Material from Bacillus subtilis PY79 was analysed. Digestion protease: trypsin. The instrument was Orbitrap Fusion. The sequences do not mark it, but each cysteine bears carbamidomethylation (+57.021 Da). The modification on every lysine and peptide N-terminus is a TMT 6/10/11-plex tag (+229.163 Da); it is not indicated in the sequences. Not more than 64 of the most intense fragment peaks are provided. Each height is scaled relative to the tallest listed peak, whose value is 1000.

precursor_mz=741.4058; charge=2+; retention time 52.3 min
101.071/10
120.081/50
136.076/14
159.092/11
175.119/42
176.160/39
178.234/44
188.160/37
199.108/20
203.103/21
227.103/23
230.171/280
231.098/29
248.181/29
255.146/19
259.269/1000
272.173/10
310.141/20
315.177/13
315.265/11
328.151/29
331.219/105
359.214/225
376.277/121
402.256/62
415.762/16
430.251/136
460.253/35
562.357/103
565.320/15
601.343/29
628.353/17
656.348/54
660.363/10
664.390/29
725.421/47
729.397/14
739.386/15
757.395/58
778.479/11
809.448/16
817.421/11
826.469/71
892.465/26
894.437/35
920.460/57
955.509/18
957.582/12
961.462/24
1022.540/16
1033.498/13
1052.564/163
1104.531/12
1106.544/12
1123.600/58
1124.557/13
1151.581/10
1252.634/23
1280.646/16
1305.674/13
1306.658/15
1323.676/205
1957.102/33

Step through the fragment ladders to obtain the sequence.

For the precursor at m/z 741.4058 in charge state 2+, the neutral mass is 1480.797 Da.

y ladder from the C-terminus, baseline water + proton = 19.018:
y1 376.277: +357.259 = K(+229.16)
y2 562.357: +186.080 = W
y3 725.421: +163.064 = Y
y4 826.469: +101.048 = T
y5 955.509: +129.040 = E
y6 1052.564: +97.055 = P
y7 1123.600: +71.036 = A
MH+ minus the last y ion: 358.20 = E with the terminal +229.16

Start at 1.007 (a proton) and follow the b series from the N-terminus:
b1 359.214: +358.207 = E with the terminal +229.16
b2 430.251: +71.037 = A
b4 656.348: +226.097 = maybe E + P; order not shown
b5 757.395: +101.047 = T
b6 920.460: +163.065 = Y
b7 1106.544: +186.084 = W
MH+ - H2O - last b ion: 357.25 = K(+229.16)

Matched peptide: EAPETYWK. Calculated mass: 1480.797 Da.

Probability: 0.99
Marked peaks:
230.171	tag ion
359.214	b1
1052.564	y6
430.251	b2
376.277	y1
331.219	a1
562.357	y2
826.469	y4
402.256	a2
757.395	b5
1123.600	y7
920.460	b6
656.348	b4
725.421	y3
328.151	int PET
892.465	a6
310.141	int PET-H2O
955.509	y5
628.353	a4
809.448	y4-NH3
739.386	b5-H2O
136.076	immonium Y
729.397	a5
1106.544	b7
159.092	immonium W